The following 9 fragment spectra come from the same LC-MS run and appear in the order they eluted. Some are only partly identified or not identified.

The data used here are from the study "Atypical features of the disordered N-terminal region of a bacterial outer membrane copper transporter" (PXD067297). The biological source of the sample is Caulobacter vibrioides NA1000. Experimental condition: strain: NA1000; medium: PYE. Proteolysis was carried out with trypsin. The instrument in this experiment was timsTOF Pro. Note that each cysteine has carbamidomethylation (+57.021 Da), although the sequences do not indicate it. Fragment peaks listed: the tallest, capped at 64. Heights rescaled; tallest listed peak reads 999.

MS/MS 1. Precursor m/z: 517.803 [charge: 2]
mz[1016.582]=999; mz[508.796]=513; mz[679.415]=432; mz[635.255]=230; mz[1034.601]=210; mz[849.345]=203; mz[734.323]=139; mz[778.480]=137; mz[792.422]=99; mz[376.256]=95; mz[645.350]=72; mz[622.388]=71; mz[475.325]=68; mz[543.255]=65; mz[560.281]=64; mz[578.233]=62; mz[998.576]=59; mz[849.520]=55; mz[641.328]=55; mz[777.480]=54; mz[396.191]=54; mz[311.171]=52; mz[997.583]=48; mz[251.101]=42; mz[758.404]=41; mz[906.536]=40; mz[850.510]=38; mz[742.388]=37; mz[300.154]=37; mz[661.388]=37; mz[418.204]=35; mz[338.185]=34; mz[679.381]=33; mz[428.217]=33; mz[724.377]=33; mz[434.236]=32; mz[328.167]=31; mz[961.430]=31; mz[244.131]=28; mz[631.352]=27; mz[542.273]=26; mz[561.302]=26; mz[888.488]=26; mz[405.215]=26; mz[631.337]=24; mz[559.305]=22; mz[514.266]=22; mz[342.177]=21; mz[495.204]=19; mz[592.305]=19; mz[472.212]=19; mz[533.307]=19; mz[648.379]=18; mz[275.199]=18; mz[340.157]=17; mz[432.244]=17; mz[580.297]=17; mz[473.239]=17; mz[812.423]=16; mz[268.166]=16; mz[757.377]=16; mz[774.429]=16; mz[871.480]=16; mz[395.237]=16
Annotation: 376.256: y3+, 475.325: y4+, 622.388: y5+, 679.415: y6+, 778.480: y7+, 849.520: y8+, 906.536: y9+, 560.281: b6+, 888.488: b9+, 338.185: b4-H2O+, 396.191: b5-NH3+, 542.273: b6-H2O+, 543.255: b6-NH3+, 742.388: b8-H2O+, 871.480: b9-NH3+, 508.796: p-H2O++, 1034.601: p+, 405.215: internal-GFVT
Putative IDs:
* QGAVGFVTKK	99%
Share of listed intensity explained: 40%
Bond coverage: 8 of 9
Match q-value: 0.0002
Termini: one end was not made by the enzyme

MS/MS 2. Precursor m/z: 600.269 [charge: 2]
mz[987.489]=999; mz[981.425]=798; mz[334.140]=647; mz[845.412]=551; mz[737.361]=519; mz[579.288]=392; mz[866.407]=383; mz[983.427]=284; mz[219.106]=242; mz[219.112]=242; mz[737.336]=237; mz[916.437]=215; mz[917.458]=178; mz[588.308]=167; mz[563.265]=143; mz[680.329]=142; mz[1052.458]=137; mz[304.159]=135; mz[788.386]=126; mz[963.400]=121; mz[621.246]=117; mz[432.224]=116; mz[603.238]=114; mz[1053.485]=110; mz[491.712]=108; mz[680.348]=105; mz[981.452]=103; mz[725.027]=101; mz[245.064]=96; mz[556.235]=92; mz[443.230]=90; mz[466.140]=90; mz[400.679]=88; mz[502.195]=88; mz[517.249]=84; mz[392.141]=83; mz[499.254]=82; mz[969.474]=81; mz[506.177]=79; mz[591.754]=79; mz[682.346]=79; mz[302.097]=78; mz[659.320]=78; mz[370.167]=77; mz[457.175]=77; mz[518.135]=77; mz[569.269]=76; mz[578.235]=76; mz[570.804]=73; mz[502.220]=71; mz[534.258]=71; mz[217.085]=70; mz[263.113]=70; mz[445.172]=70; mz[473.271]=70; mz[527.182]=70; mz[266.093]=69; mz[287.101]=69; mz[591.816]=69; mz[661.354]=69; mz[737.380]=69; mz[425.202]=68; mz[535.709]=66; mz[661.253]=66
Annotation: 304.159: y2+, 432.224: y3+, 579.288: y4+, 680.329: y5+, 737.361: y6+, 866.407: y7+, 981.425: y8+, 1052.458: y9+, 219.112: b2+, 334.140: b3+, 621.246: b6+, 963.400: y8-H2O+, 445.172: b4-H2O+, 502.195: b5-H2O+, 603.238: b6-H2O+, 591.754: p-NH3++, 302.097: internal-DEG
Putative IDs:
* FADEGTFQER	99%
Share of listed intensity explained: 41%
Bond coverage: 8 of 9
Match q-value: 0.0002
Termini: one end was not made by the enzyme

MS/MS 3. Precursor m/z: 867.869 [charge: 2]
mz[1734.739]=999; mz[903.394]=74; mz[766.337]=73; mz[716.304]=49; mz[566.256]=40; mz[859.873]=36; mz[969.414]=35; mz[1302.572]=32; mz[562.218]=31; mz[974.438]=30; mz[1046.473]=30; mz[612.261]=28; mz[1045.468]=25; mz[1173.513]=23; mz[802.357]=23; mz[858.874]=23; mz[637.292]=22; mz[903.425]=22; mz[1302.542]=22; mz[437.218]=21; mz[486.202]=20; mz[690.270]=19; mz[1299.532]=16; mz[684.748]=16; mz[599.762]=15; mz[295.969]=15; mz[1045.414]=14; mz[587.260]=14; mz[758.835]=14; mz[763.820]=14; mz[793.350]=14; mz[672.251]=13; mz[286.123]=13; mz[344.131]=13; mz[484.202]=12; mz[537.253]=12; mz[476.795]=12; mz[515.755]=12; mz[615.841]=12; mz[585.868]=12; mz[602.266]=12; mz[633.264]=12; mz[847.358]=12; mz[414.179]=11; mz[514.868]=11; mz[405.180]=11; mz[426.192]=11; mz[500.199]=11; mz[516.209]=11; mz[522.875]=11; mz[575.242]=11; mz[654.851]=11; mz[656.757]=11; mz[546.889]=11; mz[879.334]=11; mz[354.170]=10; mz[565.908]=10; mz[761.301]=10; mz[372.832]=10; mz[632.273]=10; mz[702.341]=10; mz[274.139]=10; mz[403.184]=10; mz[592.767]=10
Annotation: 437.218: y3+, 566.256: y4+, 637.292: y5+, 766.337: y6+, 903.394: y7+, 974.438: y8+, 1045.468: y9+, 1173.513: y10+, 587.260: y10++, 1302.572: y11+, 716.304: y12++, 802.357: y14++, 562.218: b5+, 690.270: b6+, 761.301: b7+, 969.414: b9+, 793.350: y14-H2O++, 286.123: b3-H2O+, 858.874: p-H2O++, 1734.739: p+, 1046.473: y9+ iso1
Putative IDs:
* MTAEEQAAHEAEFDR	99%
Share of listed intensity explained: 73%
Bond coverage: 11 of 14
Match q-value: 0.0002
Termini: one end was not made by the enzyme

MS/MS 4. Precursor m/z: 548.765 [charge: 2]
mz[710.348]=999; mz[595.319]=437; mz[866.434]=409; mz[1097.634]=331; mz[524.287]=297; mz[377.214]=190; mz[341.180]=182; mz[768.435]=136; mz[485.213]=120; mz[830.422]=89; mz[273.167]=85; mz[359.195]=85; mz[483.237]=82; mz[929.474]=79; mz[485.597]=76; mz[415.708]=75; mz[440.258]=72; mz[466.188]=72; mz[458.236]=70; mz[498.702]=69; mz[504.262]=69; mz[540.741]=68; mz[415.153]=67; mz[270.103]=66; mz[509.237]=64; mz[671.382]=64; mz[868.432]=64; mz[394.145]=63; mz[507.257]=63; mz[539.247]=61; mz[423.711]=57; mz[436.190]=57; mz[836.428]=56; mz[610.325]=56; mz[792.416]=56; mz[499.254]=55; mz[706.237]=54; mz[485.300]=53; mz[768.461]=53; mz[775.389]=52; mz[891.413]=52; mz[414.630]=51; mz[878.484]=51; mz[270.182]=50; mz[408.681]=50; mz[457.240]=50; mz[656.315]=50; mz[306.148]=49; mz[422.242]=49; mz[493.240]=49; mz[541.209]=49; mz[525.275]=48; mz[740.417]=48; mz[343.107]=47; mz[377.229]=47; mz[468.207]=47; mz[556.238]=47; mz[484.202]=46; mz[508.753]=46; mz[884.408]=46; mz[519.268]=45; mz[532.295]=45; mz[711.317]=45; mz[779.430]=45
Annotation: 377.214: y3+, 524.287: y4+, 595.319: y5+, 710.348: y6+, 866.434: y8+, 507.257: y4-NH3+, 484.202: b5-H2O+
Putative IDs:
* ETGVDAFTTR	99%
Share of listed intensity explained: 39%
Bond coverage: 5 of 9
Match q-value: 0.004
Termini: one end was not made by the enzyme

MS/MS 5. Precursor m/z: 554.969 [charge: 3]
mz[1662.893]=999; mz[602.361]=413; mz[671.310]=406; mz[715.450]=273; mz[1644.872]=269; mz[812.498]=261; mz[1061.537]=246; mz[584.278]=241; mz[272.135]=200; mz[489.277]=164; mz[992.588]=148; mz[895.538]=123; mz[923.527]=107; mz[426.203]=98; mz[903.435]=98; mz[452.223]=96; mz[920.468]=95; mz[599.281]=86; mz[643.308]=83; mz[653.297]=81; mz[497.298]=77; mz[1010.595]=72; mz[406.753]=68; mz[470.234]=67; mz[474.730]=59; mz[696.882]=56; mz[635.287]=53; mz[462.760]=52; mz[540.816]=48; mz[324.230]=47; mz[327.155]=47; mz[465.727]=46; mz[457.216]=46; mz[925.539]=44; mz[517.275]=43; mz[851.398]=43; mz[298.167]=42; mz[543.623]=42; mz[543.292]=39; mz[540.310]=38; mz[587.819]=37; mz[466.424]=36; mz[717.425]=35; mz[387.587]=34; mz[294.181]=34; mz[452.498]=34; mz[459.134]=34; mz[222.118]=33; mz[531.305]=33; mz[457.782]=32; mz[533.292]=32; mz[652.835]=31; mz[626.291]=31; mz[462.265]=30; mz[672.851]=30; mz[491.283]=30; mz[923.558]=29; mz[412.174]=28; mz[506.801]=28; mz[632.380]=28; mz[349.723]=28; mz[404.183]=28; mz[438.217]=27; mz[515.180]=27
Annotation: 489.277: y4+, 602.361: y5+, 715.450: y6+, 812.498: y7+, 406.753: y7++, 895.538: y8+, 992.588: y9+, 540.310: y10++, 272.135: b2+, 470.234: b4+, 584.278: b5+, 671.310: b6+, 851.398: b8+, 426.203: b8++, 474.730: b9++, 1061.537: b10+, 587.819: b11++, 531.305: y10-H2O++, 452.223: b4-H2O+, 653.297: b6-H2O+, 327.155: b6-H2O++, 465.727: b9-H2O++, 1662.893: p+, 294.181: internal-T(-18.01)PL, 324.230: internal-PLI, 632.380: internal-PT(-18.01)PLIQ, 540.816: y10++ iso1
Putative IDs:
* RDPTNSPT(-18.01)PLIQVSR	65%
* RDPTNS(-18.01)PTPLIQVSR	25%

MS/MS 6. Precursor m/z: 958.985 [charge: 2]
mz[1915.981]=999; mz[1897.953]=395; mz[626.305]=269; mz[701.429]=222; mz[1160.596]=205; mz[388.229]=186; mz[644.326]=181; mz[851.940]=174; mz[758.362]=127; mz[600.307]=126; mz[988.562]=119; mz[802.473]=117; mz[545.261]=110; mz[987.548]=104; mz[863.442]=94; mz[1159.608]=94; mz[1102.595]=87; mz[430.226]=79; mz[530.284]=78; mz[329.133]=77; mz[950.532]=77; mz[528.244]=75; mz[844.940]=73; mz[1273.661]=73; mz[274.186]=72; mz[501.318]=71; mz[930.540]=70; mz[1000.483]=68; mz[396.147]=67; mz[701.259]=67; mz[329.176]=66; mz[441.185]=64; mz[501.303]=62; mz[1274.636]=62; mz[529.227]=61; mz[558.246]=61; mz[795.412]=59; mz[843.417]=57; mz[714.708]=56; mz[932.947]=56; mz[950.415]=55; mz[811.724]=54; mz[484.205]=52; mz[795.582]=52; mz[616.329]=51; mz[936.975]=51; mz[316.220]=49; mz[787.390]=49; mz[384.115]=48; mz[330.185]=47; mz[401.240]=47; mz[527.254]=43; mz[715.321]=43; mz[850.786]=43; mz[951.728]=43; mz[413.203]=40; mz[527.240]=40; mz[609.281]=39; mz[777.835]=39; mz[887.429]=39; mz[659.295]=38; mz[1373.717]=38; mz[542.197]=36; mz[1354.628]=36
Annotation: 274.186: y2+, 388.229: y3+, 501.318: y4+, 701.429: y6+, 802.473: y7+, 930.540: y8+, 987.548: y9+, 1102.595: y10+, 1159.608: y11+, 1273.661: y12+, 329.176: b3+, 430.226: b4+, 545.261: b5+, 644.326: b6+, 758.362: b7+, 413.203: b4-NH3+, 527.240: b5-H2O+, 626.305: b6-H2O+, 616.329: a6+
Putative IDs:
* NTLTDVNGDGQTSLINVR	99%
Share of listed intensity explained: 33%
Bond coverage: 13 of 17
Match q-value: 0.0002
Termini: one end was not made by the enzyme

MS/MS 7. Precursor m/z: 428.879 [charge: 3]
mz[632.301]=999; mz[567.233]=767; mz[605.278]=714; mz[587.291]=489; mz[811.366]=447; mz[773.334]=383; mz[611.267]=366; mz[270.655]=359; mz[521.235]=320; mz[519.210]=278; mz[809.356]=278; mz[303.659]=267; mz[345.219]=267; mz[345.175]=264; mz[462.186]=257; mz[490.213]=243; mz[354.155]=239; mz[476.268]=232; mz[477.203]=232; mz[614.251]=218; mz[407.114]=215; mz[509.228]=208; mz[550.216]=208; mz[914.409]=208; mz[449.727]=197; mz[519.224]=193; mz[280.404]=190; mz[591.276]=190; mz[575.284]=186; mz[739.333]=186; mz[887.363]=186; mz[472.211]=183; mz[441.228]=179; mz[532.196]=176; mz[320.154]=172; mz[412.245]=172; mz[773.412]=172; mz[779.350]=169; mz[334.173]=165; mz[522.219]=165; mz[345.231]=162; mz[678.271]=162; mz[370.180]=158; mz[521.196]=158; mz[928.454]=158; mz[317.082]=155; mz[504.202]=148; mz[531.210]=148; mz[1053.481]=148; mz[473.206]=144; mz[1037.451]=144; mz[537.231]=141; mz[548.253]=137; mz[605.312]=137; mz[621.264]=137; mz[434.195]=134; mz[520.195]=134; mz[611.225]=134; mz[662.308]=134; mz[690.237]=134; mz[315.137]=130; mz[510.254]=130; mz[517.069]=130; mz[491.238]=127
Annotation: none
Putative IDs: no confident match

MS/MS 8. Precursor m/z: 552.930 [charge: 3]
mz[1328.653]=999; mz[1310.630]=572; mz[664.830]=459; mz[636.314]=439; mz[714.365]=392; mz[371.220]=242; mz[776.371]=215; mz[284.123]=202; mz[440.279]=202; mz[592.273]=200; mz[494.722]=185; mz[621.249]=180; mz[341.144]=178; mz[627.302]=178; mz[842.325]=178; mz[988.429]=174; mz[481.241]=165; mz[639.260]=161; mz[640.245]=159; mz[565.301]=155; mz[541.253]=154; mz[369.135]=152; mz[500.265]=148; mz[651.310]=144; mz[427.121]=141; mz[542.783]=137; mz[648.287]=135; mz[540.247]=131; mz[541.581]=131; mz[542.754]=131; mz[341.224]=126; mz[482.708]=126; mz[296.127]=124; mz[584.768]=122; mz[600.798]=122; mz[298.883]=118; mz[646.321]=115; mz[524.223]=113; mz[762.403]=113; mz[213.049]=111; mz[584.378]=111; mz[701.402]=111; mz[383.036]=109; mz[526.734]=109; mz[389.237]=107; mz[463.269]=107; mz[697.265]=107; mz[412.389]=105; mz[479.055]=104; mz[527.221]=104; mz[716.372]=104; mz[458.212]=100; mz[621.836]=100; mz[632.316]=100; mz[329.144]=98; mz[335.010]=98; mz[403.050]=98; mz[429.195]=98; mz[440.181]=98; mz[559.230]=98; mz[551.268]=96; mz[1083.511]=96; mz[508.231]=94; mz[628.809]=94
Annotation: 541.253: y4+, 988.429: y8+, 494.722: y8++, 551.268: y9++, 600.798: y10++, 636.314: y11++, 1328.653: y12+, 664.830: y12++, 714.365: y13++, 329.144: b3+, 524.223: y4-NH3+, 639.260: y5-NH3+, 1083.511: y9-H2O+, 542.754: y9-NH3++, 592.273: y10-NH3++, 627.302: y11-H2O++, 1310.630: y12-H2O+, 213.049: b2-NH3+, 369.135: b4-NH3+, 440.181: b5-NH3+
Putative IDs:
* DNVGAVIFGQDQEIK plus an aluminium ion in place of three protons (+23.958 Da), site not determined	90%

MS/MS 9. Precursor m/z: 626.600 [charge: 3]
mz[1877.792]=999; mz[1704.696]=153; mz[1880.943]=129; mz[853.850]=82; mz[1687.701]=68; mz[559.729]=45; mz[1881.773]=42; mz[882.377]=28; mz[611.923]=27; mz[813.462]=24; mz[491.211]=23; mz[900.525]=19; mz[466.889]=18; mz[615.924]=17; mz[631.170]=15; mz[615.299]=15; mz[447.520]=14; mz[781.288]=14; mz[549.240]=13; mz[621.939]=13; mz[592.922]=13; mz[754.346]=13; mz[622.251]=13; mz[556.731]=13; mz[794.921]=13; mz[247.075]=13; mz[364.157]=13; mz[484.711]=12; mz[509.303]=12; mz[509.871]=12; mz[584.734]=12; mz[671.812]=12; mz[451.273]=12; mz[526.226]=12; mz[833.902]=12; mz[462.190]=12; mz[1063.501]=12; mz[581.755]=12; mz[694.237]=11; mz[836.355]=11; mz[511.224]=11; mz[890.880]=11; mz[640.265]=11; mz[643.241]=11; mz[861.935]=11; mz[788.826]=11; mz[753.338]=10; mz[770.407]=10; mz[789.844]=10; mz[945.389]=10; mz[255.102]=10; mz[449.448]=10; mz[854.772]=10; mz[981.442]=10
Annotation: 753.338: y6+, 882.377: y7+, 981.442: y8+, 788.826: y13++, 526.226: y13+++, 592.922: y15+++, 1063.501: y9-NH3+, 1687.701: y14-H2O+, 1877.792: p+
Putative IDs:
* TAETELDVVEGMQFDR with a calcium ion in place of two protons (+37.947 Da); the site is not settled	40%